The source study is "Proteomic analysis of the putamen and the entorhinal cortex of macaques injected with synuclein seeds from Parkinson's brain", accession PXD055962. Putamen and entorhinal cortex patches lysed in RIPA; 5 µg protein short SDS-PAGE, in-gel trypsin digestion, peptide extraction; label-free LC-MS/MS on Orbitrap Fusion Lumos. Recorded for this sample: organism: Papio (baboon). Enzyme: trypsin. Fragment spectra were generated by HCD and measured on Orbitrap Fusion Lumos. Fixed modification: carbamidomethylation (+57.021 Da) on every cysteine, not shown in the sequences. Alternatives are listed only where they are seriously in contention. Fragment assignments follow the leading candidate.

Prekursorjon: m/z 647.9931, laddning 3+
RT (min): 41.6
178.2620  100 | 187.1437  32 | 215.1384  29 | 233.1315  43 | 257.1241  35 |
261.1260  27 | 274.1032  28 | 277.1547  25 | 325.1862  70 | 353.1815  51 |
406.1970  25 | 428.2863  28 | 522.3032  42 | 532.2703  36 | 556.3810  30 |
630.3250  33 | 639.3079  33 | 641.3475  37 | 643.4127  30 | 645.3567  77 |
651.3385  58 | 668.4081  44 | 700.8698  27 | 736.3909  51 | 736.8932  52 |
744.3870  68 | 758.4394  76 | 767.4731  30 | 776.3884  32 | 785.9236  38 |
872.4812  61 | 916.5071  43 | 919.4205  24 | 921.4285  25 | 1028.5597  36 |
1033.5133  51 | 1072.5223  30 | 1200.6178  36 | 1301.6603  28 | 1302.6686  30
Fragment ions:
353.18	b7-H2O++
532.27	y5
645.36	y6
758.44	y7
916.51	y9
Interpretation: FPVNHGASSEGTLLQDAAK (0.60); or something unlisted (0.40)